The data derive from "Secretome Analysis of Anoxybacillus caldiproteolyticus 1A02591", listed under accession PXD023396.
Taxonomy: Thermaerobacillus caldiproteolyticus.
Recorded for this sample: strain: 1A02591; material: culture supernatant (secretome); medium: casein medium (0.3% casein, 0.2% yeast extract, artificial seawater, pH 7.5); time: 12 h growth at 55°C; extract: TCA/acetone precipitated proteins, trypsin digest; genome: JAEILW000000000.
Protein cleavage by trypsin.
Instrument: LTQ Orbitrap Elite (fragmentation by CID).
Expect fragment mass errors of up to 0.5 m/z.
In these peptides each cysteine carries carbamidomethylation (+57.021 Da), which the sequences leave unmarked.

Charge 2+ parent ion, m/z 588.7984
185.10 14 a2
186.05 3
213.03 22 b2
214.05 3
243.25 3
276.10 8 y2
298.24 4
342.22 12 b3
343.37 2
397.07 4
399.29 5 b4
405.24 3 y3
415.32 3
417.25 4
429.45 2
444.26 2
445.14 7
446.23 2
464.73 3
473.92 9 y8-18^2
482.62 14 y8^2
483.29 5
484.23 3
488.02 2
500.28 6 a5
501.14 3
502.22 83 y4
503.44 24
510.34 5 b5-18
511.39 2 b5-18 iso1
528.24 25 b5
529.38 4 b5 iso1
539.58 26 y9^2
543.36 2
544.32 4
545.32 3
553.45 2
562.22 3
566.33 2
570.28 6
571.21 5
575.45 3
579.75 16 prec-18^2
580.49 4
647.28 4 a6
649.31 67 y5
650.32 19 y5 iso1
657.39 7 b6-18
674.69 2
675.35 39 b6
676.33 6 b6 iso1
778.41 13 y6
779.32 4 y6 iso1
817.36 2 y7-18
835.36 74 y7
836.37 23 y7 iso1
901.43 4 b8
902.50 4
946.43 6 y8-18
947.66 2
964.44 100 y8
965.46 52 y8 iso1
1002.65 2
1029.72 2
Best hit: VLEGEFPETR
Confidence: near certain
Mods: none
Formula: C52H81N13O18
Error: -0.0 ppm
Backbone bonds with an ion: 8 of 9
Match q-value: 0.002
Protein: Dihydrolipoamide acetyltransferase component of pyruvate dehydrogenase complex (HNR31_000919, A0A7W0BZI2)
Location: 198-207
Protein's organism: Thermaerobacillus caldiproteolyticus
Neutral mass: 1175.582 Da
Specificity: one end was not made by the enzyme
Order not fixed by the main ion series: T9-R10